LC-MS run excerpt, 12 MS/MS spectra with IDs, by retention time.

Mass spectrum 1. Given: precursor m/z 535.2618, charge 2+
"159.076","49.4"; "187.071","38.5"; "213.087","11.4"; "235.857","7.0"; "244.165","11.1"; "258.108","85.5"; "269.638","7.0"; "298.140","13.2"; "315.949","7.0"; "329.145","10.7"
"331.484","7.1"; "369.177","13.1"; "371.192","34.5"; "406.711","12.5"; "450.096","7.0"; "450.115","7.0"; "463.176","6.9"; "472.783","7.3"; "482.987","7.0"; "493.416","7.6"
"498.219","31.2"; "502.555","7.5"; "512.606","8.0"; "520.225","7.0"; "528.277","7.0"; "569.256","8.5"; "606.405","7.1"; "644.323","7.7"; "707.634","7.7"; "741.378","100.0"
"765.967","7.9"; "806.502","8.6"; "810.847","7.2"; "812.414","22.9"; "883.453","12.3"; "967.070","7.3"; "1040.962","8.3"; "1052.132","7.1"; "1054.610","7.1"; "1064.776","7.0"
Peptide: DAAAPEAAEPK, probability 99%
Theoretical neutral mass: 1068.5088 Da
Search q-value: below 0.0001
Labelled peaks:
* 244.165 = y2
* 644.323 = y6
* 741.378 = y7
* 371.192 = y7^2+
* 812.414 = y8
* 406.711 = y8^2+
* 883.453 = y9
* 187.071 = b2
* 258.108 = b3
* 329.145 = b4
* 159.076 = a2
* 298.140 = internal-APE
* 369.177 = internal-AAPE
* 498.219 = internal-PEAAE

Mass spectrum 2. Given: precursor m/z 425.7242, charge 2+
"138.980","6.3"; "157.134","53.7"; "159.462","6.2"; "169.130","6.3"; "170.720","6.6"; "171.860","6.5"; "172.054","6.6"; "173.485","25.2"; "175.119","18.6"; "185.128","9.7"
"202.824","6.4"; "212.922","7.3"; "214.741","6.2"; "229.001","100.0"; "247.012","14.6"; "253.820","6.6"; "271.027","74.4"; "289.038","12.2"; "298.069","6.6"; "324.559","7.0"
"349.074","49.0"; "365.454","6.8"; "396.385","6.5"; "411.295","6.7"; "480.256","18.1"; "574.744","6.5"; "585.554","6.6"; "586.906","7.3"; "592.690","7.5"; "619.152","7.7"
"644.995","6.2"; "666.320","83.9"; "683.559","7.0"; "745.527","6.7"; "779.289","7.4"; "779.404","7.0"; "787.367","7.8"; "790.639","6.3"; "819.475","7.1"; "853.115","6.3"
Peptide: AIGEYAAR, probability 95%
Theoretical neutral mass: 849.4345 Da
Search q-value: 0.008
Organism: Chlamydomonas reinhardtii
Labelled peaks:
* 175.119 = y1
* 480.256 = y4
* 666.320 = y6
* 779.404 = y7
* 185.128 = b2
* 157.134 = a2

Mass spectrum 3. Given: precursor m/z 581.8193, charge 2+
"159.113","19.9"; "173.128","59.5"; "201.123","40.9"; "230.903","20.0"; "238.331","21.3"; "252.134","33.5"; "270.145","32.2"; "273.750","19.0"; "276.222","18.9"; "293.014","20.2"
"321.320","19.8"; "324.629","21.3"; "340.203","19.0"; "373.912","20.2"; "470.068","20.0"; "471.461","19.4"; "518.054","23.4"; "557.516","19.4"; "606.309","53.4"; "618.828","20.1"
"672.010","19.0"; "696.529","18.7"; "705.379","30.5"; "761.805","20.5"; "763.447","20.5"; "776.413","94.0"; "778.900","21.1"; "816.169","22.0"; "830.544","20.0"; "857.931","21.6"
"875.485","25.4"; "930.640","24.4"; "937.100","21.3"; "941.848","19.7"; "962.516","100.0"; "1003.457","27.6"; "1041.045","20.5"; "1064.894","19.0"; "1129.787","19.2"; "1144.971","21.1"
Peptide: VTSVAVTSDGVK, probability 90%
Theoretical neutral mass: 1161.6241 Da
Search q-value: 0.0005
Organism: Chlamydomonas reinhardtii
Labelled peaks:
* 606.309 = y6
* 705.379 = y7
* 776.413 = y8
* 875.485 = y9
* 962.516 = y10
* 201.123 = b2
* 270.145 = b3-18
* 173.128 = a2

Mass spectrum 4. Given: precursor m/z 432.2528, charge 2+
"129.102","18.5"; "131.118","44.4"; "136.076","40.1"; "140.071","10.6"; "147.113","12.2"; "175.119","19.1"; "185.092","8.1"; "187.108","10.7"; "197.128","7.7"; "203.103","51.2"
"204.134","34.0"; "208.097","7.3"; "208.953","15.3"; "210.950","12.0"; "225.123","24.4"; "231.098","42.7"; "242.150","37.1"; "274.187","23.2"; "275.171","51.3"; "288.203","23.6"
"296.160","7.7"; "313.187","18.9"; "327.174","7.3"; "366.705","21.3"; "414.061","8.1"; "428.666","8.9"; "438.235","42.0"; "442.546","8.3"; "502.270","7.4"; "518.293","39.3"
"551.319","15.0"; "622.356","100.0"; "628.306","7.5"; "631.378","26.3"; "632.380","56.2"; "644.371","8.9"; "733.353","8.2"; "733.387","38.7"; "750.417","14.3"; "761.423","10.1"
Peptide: LQALYAGK, probability 99%
Theoretical neutral mass: 862.4913 Da
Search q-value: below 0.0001
Organism: Chlamydomonas reinhardtii
Labelled peaks:
* 147.113 = y1
* 204.134 = y2
* 275.171 = y3
* 438.235 = y4
* 551.319 = y5
* 622.356 = y6
* 750.417 = y7
* 242.150 = b2
* 313.187 = b3
* 129.102 = y1-18
* 187.108 = y2-17
* 733.387 = y7-17
* 225.123 = b2-17
* 296.160 = b3-17
* 136.076 = immonium Y

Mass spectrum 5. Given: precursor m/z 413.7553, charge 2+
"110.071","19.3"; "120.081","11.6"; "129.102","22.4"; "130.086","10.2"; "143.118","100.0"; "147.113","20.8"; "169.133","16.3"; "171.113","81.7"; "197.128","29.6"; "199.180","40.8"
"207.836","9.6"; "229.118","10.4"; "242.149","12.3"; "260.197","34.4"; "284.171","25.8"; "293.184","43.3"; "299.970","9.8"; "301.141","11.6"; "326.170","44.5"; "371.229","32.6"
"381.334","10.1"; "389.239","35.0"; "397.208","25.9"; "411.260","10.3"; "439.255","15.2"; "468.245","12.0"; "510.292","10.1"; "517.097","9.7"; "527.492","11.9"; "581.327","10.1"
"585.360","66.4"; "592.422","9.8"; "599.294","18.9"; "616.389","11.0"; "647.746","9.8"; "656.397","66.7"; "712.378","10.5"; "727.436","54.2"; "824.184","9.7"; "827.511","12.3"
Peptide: IDPQLLK, probability 85%
Theoretical neutral mass: 825.4960 Da
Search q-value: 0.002
Organism: Chlamydomonas reinhardtii
Labelled peaks:
* 147.113 = y1
* 260.197 = y2
* 229.118 = b2
* 326.170 = b3
* 129.102 = y1-18
* 130.086 = y1-17

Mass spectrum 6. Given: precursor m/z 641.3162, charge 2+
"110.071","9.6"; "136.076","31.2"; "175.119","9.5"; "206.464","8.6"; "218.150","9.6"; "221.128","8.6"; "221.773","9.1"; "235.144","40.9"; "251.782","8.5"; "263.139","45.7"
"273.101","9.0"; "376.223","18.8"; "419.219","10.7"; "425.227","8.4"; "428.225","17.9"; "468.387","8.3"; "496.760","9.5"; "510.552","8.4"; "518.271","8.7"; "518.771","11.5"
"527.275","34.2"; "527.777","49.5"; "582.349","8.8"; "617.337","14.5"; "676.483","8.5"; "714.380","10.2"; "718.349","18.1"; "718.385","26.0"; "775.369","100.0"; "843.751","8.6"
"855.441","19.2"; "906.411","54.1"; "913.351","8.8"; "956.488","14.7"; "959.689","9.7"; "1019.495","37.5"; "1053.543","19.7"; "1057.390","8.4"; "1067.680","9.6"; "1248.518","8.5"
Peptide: VYIMGGGEGATAR, probability 90%
Theoretical neutral mass: 1280.6183 Da
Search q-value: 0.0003
Labelled peaks:
* 175.119 = y1
* 718.349 = y8
* 775.369 = y9
* 906.411 = y10
* 1019.495 = y11
* 263.139 = b2
* 376.223 = b3
* 235.144 = a2
* 136.076 = immonium Y

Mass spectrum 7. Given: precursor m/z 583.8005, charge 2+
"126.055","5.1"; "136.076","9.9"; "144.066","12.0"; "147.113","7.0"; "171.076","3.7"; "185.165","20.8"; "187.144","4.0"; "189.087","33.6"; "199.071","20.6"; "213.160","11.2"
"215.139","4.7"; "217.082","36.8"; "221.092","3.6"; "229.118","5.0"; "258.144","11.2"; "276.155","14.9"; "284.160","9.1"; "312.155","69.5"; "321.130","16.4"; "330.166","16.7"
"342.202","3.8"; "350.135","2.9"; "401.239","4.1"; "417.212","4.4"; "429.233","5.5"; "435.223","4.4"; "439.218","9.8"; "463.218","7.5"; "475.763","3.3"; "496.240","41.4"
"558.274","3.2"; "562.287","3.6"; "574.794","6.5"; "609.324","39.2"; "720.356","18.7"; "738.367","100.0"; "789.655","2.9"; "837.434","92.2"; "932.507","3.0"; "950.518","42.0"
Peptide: DTLVELGYEK, probability 99%
Theoretical neutral mass: 1165.5867 Da
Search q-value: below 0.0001
Organism: Chlamydomonas reinhardtii
Labelled peaks:
* 147.113 = y1
* 276.155 = y2
* 439.218 = y3
* 496.240 = y4
* 609.324 = y5
* 738.367 = y6
* 837.434 = y7
* 950.518 = y8
* 475.763 = y8^2+
* 217.082 = b2
* 330.166 = b3
* 429.233 = b4
* 558.274 = b5
* 258.144 = y2-18
* 720.356 = y6-18
* 932.507 = y8-18
* 199.071 = b2-18
* 312.155 = b3-18
* 189.087 = a2
* 401.239 = a4
* 574.794 = precursor-18^2+
* 185.165 = internal-LV-28
* 187.144 = internal-TL-28
* 213.160 = internal-LV
* 215.139 = internal-TL
* 221.092 = internal-GY
* 229.118 = internal-VE
* 342.202 = internal-LVE
* 350.135 = internal-GYE
* 463.218 = internal-ELGY
* 136.076 = immonium Y

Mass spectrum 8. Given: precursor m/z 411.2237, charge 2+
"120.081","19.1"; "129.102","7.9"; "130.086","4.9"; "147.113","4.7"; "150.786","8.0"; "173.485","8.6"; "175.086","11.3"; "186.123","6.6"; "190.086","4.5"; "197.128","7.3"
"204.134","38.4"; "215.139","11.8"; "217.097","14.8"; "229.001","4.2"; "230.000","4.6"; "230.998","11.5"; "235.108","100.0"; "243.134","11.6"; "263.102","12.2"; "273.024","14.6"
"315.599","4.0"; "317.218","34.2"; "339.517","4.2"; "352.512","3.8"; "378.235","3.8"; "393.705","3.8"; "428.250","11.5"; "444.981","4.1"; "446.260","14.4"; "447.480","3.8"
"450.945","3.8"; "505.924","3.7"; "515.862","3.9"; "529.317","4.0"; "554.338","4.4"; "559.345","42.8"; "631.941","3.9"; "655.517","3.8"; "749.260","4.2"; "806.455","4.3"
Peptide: DFLEIGK, probability 99%
Theoretical neutral mass: 820.4331 Da
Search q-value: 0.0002
Organism: Chlamydomonas reinhardtii
Labelled peaks:
* 147.113 = y1
* 204.134 = y2
* 317.218 = y3
* 446.260 = y4
* 559.345 = y5
* 263.102 = b2
* 129.102 = y1-18
* 130.086 = y1-17
* 186.123 = y2-18
* 428.250 = y4-18
* 235.108 = a2
* 215.139 = internal-LE-28
* 243.134 = internal-LE
* 120.081 = immonium F

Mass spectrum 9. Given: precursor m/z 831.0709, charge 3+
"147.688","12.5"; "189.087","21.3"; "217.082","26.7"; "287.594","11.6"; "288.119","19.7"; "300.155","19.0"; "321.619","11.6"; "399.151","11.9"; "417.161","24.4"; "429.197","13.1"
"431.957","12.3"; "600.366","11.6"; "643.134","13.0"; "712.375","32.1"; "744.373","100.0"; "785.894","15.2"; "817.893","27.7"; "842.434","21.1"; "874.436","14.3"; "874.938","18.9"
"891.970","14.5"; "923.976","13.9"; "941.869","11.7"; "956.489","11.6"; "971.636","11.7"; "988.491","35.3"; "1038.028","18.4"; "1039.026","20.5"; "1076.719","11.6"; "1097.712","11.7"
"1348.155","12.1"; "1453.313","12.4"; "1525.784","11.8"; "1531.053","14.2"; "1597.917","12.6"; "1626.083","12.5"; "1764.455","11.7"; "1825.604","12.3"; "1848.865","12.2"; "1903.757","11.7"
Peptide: SEAEVEVLM(ox)PGFTHLQNAM(ox)TVR, probability 90%
Theoretical neutral mass: 2490.1883 Da
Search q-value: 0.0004
Labelled peaks:
* 744.373 = y13^2+
* 817.893 = y14^2+
* 874.436 = y15^2+
* 923.976 = y16^2+
* 988.491 = y17^2+
* 1038.028 = y18^2+
* 217.082 = b2
* 288.119 = b3
* 417.161 = b4
* 712.375 = y13-64^2+
* 785.894 = y14-64^2+
* 842.434 = y15-64^2+
* 891.970 = y16-64^2+
* 956.489 = y17-64^2+
* 399.151 = b4-18
* 189.087 = a2
* 300.155 = internal-AEV
* 429.197 = internal-EAEV
* 874.938 = y15^2+ iso1

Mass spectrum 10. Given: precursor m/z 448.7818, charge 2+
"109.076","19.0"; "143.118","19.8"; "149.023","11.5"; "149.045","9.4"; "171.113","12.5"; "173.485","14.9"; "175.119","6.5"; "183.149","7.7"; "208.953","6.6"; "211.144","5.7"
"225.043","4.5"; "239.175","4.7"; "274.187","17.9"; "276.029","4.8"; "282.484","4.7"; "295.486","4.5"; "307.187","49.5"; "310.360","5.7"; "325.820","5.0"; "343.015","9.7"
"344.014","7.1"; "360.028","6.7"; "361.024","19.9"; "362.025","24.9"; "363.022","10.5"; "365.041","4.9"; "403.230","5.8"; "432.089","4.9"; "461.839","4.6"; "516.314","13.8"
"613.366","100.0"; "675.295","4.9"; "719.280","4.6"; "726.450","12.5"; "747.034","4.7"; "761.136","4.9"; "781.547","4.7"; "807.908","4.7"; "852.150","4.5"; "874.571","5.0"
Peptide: GLLPLEVR, probability 99%
Theoretical neutral mass: 895.5491 Da
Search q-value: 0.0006
Organism: Chlamydomonas reinhardtii
Labelled peaks:
* 175.119 = y1
* 274.187 = y2
* 403.230 = y3
* 516.314 = y4
* 613.366 = y5
* 307.187 = y5^2+
* 726.450 = y6
* 171.113 = b2
* 143.118 = a2
* 183.149 = internal-LP-28
* 211.144 = internal-LP

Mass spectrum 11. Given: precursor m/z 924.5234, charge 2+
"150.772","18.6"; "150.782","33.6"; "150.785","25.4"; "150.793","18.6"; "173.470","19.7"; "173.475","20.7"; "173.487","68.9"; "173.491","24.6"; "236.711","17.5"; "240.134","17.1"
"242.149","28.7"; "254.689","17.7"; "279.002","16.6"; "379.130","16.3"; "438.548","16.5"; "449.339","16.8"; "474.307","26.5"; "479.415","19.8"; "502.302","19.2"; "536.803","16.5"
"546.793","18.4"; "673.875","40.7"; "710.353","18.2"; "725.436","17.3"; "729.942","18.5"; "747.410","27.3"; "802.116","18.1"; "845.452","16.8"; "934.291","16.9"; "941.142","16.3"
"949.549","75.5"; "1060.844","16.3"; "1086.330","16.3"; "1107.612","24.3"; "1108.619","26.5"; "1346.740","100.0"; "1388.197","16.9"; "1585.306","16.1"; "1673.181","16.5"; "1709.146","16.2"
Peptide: LAGLFPAASAPGAPLEPLR, probability 90%
Theoretical neutral mass: 1847.0305 Da
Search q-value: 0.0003
Organism: Chlamydomonas reinhardtii
Labelled peaks:
* 949.549 = y9
* 1107.612 = y11
* 1346.740 = y14
* 673.875 = y14^2+
* 747.410 = y15^2+
* 242.149 = b3
* 502.302 = b5
* 474.307 = a5
* 240.134 = internal-PAA
* 1108.619 = y11 iso1

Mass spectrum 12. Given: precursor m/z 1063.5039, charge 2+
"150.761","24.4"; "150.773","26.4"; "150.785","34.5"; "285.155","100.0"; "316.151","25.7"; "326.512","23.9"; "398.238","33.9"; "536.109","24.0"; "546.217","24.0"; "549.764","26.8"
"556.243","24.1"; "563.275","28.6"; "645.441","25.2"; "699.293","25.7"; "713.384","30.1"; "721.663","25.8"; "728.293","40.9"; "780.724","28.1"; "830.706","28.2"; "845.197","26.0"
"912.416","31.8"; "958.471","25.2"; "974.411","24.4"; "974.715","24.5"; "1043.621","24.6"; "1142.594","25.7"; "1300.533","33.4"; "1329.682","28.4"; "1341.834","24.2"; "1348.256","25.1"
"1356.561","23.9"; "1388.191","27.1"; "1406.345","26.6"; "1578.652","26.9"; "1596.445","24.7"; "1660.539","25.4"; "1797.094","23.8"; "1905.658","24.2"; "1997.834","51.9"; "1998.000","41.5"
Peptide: NAVLSDILGSEDALGDM(ox)DFK, probability 90%
Theoretical neutral mass: 2124.9885 Da
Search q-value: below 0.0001
Labelled peaks:
* 556.243 = y4
* 728.293 = y6
* 912.416 = y8
* 1300.533 = y12
* 285.155 = b3
* 398.238 = b4
* 713.384 = b7
* 316.151 = internal-LSD

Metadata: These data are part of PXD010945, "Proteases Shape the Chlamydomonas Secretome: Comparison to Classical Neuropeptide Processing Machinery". Derived from Chlamydomonas reinhardtii. Cleavage enzyme: trypsin. MS/MS acquired on Orbitrap Fusion.